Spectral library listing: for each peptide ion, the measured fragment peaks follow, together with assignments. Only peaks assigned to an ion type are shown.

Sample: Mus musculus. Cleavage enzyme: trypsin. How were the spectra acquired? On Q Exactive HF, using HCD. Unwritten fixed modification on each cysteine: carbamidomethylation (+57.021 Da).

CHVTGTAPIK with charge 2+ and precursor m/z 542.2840
84.081|0.279[imm. K-NH3]  86.097|0.079[imm. L/I]  110.072|0.171[imm. H]
129.102|0.495[y(1)-H2O]  130.086|0.300[y(1)-NH3]  147.113|0.498[y(1)]
183.149|0.122[internal-PI-CO]  209.139|0.052[internal-HV-CO]  211.143|0.085[internal-PI]
237.134|0.081[internal-HV]  260.196|0.081[y(2)]  270.102|0.117[a(2)]
280.085|0.046[b(2)-H2O]  298.096|1.000[b(2)]  355.154|0.065[b(7)-H2O^2]
357.249|0.521[y(3)]  379.158|0.042[b(3)-H2O]  397.165|0.478[b(3)]
412.692|0.038[b(8)^2]  428.285|0.090[y(4)]  462.267|0.240[y(9)^2]
498.213|0.049[b(4)]  529.328|0.044[y(5)]  533.283|0.126[prec-H2O^2]
533.772|0.157[prec-NH3^2]  586.353|0.165[y(6)]  638.271|0.072[b(6)-H2O]
656.281|0.076[b(6)]  687.403|0.589[y(7)]  709.310|0.153[b(7)-H2O]
727.318|0.334[b(7)]  768.463|0.042[y(8)-H2O]  786.471|0.515[y(8)]
Confidence: 0.99

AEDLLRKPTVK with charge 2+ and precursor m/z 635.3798
102.055|0.118[imm. E]  129.103|1.000[y(1)-H2O]  129.113|0.099[imm. R]
130.087|0.405[y(1)-NH3]  147.113|0.627[y(1)]  173.092|0.402[a(2)]
201.087|0.391[b(2)]  246.181|0.161[y(2)]  316.115|0.488[b(3)]
429.199|0.118[b(4)]  444.284|0.274[y(4)]  468.825|0.115[y(8)-H2O^2]
477.829|0.302[y(8)^2]  535.340|0.373[y(9)^2]  562.330|0.105[b(10)^2]
572.378|0.083[y(5)]  626.375|0.722[prec-H2O^2]  698.384|0.122[b(6)]
728.483|0.134[y(6)]  826.486|0.346[b(7)]  841.565|0.162[y(7)]
1006.580|0.167[b(9)-H2O]  1069.680|0.156[y(9)]  1095.652|0.130[a(10)]
1123.647|0.224[b(10)]
Confidence: 0.99

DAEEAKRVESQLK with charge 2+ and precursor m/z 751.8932
129.102|0.703[y(1)-H2O]  130.086|0.215[y(1)-NH3]  147.113|0.444[y(1)]
159.076|0.121[a(2)]  187.071|0.336[b(2)]  260.196|0.382[y(2)]
316.113|0.241[b(3)]  475.286|0.332[y(4)]  529.826|0.135[y(9)^2]
594.334|0.148[y(10)^2]  622.306|0.163[b(11)^2]  678.847|0.309[b(12)^2]
694.377|0.178[y(12)^2]  742.889|0.402[prec-H2O^2]  743.388|1.000[prec-NH3^2]
859.500|0.345[y(7)]  1028.493|0.307[b(9)]  1243.597|0.398[b(11)]
1356.679|0.218[b(12)]
Confidence: 0.98

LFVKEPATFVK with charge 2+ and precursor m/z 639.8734
102.055|0.142[imm. E]  120.081|0.463[imm. F]  129.102|1.000[y(1)-H2O]
130.087|0.190[y(1)-NH3]  147.113|0.261[y(1)]  228.170|0.114[y(2)-H2O]
233.164|0.370[a(2)]  246.180|0.071[y(2)]  261.159|0.465[b(2)]
348.189|0.042[internal-TFV]  357.213|0.053[internal-VKE]  460.265|0.101[y(8)^2]
509.794|0.061[y(9)^2]  583.337|0.059[y(10)^2]  617.356|0.079[b(5)]
662.385|0.387[y(6)]  773.423|0.159[y(7)-H2O]  791.431|0.221[y(7)]
886.495|0.049[b(8)]  919.524|0.285[y(8)]  1018.592|0.170[y(9)]
Confidence: 0.99

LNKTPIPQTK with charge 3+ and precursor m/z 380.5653
84.045|0.031[imm. Q-NH3]  84.081|0.138[imm. K-NH3]  86.097|1.000[imm. L/I]
129.103|0.234[y(1)-H2O]  130.087|0.055[y(1)-NH3]  147.113|0.088[y(1)]
198.124|0.079[internal-PQ-CO]  226.119|0.331[internal-PQ]  228.135|0.065[b(2)]
230.150|0.076[y(2)-H2O]  237.140|0.156[y(4)^2]  243.145|0.081[internal-NK]
248.161|0.190[y(2)]  268.664|0.108[b(5)-H2O^2]  277.670|0.079[b(5)^2]
327.167|0.140[internal-PQT]  344.195|0.083[internal-NKT]  356.232|0.056[b(3)]
358.211|0.061[y(3)-H2O]  359.192|0.073[y(3)-NH3]  376.219|0.042[y(3)]
439.265|0.045[b(4)-H2O]  440.256|0.036[b(4)-NH3]  441.247|0.030[internal-NKTP]
455.260|0.068[y(4)-H2O]  457.278|0.116[b(4)]  473.273|0.958[y(4)]
526.335|0.061[a(5)]  536.321|0.058[b(5)-H2O]  537.309|0.045[b(5)-NH3]
554.332|0.145[b(5)]  683.406|0.062[y(6)]
Confidence: 0.99

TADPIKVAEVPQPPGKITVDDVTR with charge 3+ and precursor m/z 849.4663
175.119|0.057[y(1)]  183.149|0.085[internal-PI-CO]  211.144|0.057[internal-PI]
226.117|0.174[internal-PQ]  288.119|0.070[b(3)]  300.153|0.034[internal-VAE]
339.239|0.061[internal-PIK]  375.234|0.101[y(3)]  380.229|0.098[internal-PPGK]
385.173|0.053[b(4)]  438.306|0.035[internal-PIKV]  470.263|0.023[a(5)]
490.259|0.111[y(4)]  498.256|0.075[b(5)]  600.833|0.053[y(11)^2]
625.333|0.079[b(12)^2]  638.389|0.024[internal-PIKVAE]  649.359|1.000[y(12)^2]
707.409|0.046[b(7)-H2O]  725.415|0.094[b(7)]  753.408|0.038[y(14)-NH3^2]
753.757|0.061[y(21)^3]  761.913|0.157[y(14)^2]  796.451|0.028[b(8)]
805.401|0.155[y(7)]  911.484|0.082[y(17)^2]  918.491|0.122[y(8)]
925.498|0.122[b(9)]  961.021|0.113[y(18)^2]  996.570|0.063[a(10)]
1024.566|0.329[b(10)]  1103.593|0.066[y(10)]  1200.657|0.322[y(11)]
1249.675|0.283[b(12)]  1297.709|0.387[y(12)]  1425.760|0.028[y(13)]
1522.814|0.098[y(14)]
Confidence: 0.99